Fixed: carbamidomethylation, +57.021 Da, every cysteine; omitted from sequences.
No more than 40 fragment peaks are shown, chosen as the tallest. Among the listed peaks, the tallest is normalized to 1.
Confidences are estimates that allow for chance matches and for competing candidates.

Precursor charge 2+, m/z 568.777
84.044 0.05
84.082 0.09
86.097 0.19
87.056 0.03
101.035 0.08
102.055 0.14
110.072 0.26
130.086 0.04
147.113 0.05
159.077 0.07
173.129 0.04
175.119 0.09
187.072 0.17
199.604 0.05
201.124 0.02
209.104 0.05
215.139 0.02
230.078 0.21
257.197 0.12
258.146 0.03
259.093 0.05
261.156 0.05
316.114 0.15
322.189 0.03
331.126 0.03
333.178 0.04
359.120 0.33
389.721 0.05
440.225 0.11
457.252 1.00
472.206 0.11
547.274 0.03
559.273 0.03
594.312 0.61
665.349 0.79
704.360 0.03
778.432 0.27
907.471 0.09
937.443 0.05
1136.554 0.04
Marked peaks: 175.119 y1 | 457.252 y4 | 594.312 y5 | 665.349 y6 | 333.178 y6++ | 778.432 y7 | 389.721 y7++ | 907.471 y8 | 101.035 b1 | 230.078 b2 | 359.120 b3 | 472.206 b4 | 440.225 y4-NH3 | 331.126 a3 | 1136.554 precursor | 209.104 int. AH | 259.093 int. EE | 322.189 int. IAH | 84.044 imm E-H2O | 86.097 imm L/I | 87.056 imm N | 102.055 imm E | 110.072 imm H
Matches: {"(+43.01)-GEEIAHPNAR": "fairly confident"}
Elemental formula: C46H73N17O17
Theoretical neutral mass: 1135.5370 Da
Bonds covered: 7 of 9
Protein: Phosphoenolpyruvate carboxykinase [GTP] (pckG, A0A0B7H049)
Precursor neutral mass: 1135.539 Da
Order not fixed by the main ion series: P7-A9

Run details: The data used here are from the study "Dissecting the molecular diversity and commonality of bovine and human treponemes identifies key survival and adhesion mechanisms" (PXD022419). Protein digestion was performed with trypsin. Acquisition was done on Q Exactive.